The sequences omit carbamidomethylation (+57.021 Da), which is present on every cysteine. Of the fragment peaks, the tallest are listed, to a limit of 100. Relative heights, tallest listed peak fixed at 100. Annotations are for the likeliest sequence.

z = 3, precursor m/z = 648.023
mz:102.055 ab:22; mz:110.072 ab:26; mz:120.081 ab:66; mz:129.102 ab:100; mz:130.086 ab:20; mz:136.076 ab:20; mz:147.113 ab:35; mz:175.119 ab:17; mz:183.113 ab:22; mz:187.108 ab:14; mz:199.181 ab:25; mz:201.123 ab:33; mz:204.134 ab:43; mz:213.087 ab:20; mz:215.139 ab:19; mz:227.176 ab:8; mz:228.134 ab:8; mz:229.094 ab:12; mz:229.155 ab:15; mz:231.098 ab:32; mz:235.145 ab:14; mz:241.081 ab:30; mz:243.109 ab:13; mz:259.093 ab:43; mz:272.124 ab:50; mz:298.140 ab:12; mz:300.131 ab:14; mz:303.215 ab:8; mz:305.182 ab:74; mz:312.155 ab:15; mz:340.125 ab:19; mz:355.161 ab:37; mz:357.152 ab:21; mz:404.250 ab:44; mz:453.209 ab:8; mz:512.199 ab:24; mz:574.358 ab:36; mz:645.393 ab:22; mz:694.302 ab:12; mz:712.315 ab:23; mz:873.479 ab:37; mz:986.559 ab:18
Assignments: y1-H2O (129.102); y3 (305.182); int. VGD (272.124); y4 (404.250); y2 (204.134); b2 (259.093); y9 (873.479); y6 (574.358); y1 (147.113); int. VT (201.123); a2 (231.098); b2-H2O (241.081); int. IL-CO (199.181); b5-H2O (512.199); b7-H2O (712.315); a1 (102.055); y7 (645.393); int. VT-H2O (183.113); int. NNAG (357.152); y1-NH3 (130.086); int. TI (215.139); y10 (986.559); y2-NH3 (187.108); int. NNA (300.131); int. NAG (243.109); int. NN (229.094); int. IN (228.134); int. IL (227.176)
Peptide candidates:
1) EEVGDVTILINNAGIVTGK | secure, 99%
Modified residues: none
Chemical formula: C84H144N22O30
Bond coverage: 9 of 18
From protein: Short chain dehydrogenase/reductase family 16C, member 6 (Sdr16c6, D3ZN35)
Position in protein: 110-128
Taxon: Rattus norvegicus
Measured neutral mass: 1941.047 Da

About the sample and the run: The sample was taken from Rattus norvegicus. The study defines the protein composition of scent marks deposited by female rats and compares it with voided urine and clitoral gland extracts to identify the tissue origin of scent proteins. Samples come from Brown Norway and Wistar Han laboratory females and from wild-caught females, and were analysed by label-free quantitative proteomics. Sample conditions: method: nanoLC-MS/MS, data-dependent acquisition, label-free. The sample was digested using trypsin.